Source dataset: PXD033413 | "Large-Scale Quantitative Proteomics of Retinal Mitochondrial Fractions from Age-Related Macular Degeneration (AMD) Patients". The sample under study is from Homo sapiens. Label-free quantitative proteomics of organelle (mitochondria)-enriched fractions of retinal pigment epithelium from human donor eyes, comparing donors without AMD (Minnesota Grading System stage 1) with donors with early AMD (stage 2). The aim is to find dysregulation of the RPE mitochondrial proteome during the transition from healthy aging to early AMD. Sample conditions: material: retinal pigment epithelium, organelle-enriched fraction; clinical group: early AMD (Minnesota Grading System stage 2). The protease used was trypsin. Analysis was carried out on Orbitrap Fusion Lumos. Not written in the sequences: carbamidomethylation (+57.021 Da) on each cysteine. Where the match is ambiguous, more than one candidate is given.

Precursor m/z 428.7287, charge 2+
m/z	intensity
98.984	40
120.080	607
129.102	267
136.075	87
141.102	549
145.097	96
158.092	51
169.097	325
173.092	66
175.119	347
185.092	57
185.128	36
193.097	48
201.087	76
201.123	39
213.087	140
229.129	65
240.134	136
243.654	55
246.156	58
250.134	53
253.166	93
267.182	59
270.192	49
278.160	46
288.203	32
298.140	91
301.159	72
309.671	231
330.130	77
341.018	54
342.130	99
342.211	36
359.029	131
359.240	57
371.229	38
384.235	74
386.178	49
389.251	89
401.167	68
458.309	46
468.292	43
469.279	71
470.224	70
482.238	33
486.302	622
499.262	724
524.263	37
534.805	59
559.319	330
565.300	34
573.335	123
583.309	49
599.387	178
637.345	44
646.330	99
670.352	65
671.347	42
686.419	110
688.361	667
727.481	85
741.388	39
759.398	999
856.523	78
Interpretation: PAEEALAR (0.99)
Bonds covered: 6 of 7
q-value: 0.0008
Source protein: Retinol-binding protein 3 (RBP3, P10745)
Position in protein: 1218-1225
Protein's organism: Homo sapiens
Neutral mass: 855.443 Da
Order taken from the database: E4-A5
Explained peaks:
- y7, 759.40
- y6, 688.36
- a2, 141.10
- y1, 175.12
- y5, 559.32
- b2, 169.10
- b3, 298.14
- int. AEE, 330.13
- int. AE, 201.09
- int. AEEA, 401.17
- int. AE-CO, 173.09
- y6-H2O, 670.35
- y2-NH3, 229.13
- y2, 246.16
- y3, 359.24
- y1-NH3, 158.09
- y7-H2O, 741.39
- y3-NH3, 342.21
- int. AL, 185.13